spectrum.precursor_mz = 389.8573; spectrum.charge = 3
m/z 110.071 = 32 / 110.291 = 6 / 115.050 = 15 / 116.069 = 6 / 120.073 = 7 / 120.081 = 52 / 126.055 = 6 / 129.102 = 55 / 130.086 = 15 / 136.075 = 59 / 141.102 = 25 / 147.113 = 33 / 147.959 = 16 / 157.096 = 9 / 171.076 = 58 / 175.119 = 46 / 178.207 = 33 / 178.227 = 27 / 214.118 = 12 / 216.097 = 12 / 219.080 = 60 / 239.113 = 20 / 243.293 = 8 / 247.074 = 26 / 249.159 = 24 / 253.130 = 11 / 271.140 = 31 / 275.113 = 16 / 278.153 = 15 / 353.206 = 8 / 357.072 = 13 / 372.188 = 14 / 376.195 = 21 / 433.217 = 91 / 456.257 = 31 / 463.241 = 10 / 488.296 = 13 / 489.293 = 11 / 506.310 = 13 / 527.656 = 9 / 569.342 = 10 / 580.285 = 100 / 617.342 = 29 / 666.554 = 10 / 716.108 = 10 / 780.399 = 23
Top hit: DMVK[GG]FGGSGR [98%]
PTMs: a diglycine remnant of ubiquitin on K4
Elemental formula: C48H78N16O16S
Theoretical neutral mass: 1166.5502 Da
Precursor error: -0.1 ppm
Intensity explained: 34%
Backbone bonds with an ion: 5 of 9
Organism: Homo sapiens
Observed mass: 1166.550 Da
Residues the ladder does not order: D1-M2, V3-K4, G7-G9
What each peak is: 175.119 y1; 376.195 y4; 433.217 y5; 580.285 y6; 247.074 b2; 219.080 a2; 120.081 immonium F

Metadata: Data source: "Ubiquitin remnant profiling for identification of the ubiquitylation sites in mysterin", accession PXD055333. Derived from Homo sapiens. The digesting enzyme was trypsin. MS2 spectra: HCD, acquired on Orbitrap Fusion Lumos.